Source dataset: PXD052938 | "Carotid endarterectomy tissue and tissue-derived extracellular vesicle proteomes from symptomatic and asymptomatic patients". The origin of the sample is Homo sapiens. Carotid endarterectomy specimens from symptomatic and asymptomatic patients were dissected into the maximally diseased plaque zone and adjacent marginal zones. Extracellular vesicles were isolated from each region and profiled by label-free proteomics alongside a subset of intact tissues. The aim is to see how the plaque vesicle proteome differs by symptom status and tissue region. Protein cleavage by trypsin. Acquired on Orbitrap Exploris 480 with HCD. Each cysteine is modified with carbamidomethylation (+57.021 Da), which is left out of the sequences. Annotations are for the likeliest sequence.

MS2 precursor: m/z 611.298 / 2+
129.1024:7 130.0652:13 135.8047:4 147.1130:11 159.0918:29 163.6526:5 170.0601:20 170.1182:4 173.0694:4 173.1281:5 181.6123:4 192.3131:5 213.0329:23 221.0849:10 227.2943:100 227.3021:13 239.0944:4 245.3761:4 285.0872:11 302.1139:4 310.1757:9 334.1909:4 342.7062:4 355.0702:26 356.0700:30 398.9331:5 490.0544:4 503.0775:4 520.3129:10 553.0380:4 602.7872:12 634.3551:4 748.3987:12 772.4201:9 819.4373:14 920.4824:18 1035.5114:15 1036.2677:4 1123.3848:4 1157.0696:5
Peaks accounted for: y1 (147.1130) | y2 (310.1757) | y4 (520.3129) | y5 (634.3551) | y6 (748.3987) | y7 (819.4373) | y8 (920.4824) | y9 (1035.5114) | b2 (302.1139) | y1-H2O (129.1024) | parent-NH3(2+) (602.7872) | immonium W (159.0918)
Interpretation: WDTANNPLYK
Estimated probability: 99%
PTMs: none
Molecular formula: C56H80N14O17
Bond coverage: 8 of 9
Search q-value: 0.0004
Protein match: Integrin beta-3 (ITGB3, P05106)
Protein positions: 765-774
Precursor neutral mass: 1220.581 Da
Order not shown by the fragments: P7-L8